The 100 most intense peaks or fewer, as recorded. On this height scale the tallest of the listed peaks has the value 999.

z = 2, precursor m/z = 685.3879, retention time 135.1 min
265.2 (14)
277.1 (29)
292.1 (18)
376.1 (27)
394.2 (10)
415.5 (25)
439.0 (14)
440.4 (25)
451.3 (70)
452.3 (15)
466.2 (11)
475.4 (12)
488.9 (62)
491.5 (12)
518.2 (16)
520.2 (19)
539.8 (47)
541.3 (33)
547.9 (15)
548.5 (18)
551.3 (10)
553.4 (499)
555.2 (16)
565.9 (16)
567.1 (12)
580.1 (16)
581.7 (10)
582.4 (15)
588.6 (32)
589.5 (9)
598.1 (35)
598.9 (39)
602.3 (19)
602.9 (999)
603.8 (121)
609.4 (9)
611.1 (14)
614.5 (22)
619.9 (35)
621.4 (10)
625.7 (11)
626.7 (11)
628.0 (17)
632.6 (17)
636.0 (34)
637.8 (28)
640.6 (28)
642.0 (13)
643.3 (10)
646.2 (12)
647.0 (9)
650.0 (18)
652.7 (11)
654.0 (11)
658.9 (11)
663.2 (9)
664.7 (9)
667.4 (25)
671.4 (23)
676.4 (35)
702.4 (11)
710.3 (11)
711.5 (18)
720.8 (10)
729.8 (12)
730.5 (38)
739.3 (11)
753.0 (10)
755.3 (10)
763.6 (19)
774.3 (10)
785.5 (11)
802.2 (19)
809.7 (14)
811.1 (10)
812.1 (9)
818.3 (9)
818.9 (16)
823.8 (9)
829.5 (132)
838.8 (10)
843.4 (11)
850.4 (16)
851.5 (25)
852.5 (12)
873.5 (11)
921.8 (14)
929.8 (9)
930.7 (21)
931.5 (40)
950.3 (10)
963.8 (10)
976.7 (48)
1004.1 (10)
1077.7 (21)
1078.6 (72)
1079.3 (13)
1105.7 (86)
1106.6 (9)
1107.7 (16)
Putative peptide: (tmtpro)-SQPIVFEVF (0.90)
Mods: a TMTpro tag on the N-terminus
Molecular formula: C60[13C]7H101N11[15N]2O17
Calculated mass: 1368.7614 Da
Precursor error: -0.1 ppm
Explained intensity: 12%
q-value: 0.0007
Taxon: Mus musculus
Neutral mass: 1368.761 Da
Order not shown by the fragments: S1-I4, V8-F9
Fragment assignments: {"376.1": "y3-H2O", "541.3": "y4", "676.4": "parent-H2O 2+", "730.5": "b4", "829.5": "b5", "976.7": "b6", "1077.7": "a7", "1105.7": "b7", "1106.6": "b7 isotope"}

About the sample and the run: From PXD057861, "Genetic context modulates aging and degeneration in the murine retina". Species: Mus musculus. Proteomics part of a multi-omics study of retinal aging across nine genetically diverse mouse strains (C57BL/6J, 129S1/SvImJ, NZO/HlLtJ, WSB/EiJ, CAST/EiJ, PWK/PhJ, NOD/ShiLtJ, A/J, BALB/cJ) at 4, 12 and 18+ months in both sexes. Retinal samples were randomized into TMTpro 16-plex multiplexes with a pooled carrier channel, so each run mixes strains and ages. Proteins were subjected to digestion with trypsin. How were the spectra acquired? On Orbitrap Eclipse, using CID. The fragment scans are low resolution (about ±0.5 m/z).